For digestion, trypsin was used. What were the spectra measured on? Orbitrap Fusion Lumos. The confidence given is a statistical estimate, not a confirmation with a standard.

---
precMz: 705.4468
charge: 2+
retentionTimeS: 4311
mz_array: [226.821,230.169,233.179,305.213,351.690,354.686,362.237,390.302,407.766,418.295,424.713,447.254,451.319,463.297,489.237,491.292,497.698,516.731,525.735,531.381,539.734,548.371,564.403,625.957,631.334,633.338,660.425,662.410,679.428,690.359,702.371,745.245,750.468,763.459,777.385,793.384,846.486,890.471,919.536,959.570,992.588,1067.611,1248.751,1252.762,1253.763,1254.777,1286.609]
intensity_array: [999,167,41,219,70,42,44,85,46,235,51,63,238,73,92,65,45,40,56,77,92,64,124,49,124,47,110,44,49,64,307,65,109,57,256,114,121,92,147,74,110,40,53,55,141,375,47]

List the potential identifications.
1. [+304.2071]-ILEADLK[+304.2071]	very likely, 85%
2. [+304.2071]-LLEGELK[+304.2071]	long shot, 10%
Another sequence also explains some of the peaks.

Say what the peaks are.
451.319: y1, 564.403: y2, 679.428: y3, 750.468: y4, 992.588: y6, 418.295: b1, 531.381: b2, 660.425: b3, 846.486: b5, 959.570: b6, 662.410: y3-17, 390.302: a1, 305.213: intact tag

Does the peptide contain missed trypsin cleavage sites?
None present.

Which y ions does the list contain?
y1, y2, y3, y4 and y6.

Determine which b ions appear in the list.
b1, b2, b3, b5 and b6.

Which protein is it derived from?
Uncharacterized protein (Bd2922, Q6MJ61), residues 66 to 72.